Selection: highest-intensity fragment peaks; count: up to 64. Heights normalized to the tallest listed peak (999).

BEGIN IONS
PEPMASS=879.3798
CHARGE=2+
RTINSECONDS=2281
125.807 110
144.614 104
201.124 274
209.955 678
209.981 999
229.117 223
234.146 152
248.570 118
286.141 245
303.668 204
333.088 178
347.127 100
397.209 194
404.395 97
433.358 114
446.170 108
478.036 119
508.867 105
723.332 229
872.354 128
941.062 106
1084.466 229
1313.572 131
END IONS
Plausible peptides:
1. DLGC[Carbamidomethyl]DINDNAC[Carbamidomethyl]LYSK | 90%
Bond coverage: 6 of 14; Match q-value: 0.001; Organism: Dictyostelium discoideum; Neutral mass: 1756.745 Da; Residues the ladder does not order: D1-L2, D5-I6, N7-L12, S14-K15
Fragment matches: 201.124: a2, 229.117: b2, 234.146: y2, 286.141: b3, 333.088: internal GC[Carbamidomethyl]D, 397.209: y3, 446.170: b4, 1084.466: y9

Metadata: The biological material was derived from Dictyostelium discoideum. Recorded for this sample: material: culture supernatant (secretome); treatment: starvation; time: 6 h; medium: phosphate buffer-sorbitol with 100 µM CaCl2. Digestion protease: trypsin. The instrument was Q Exactive.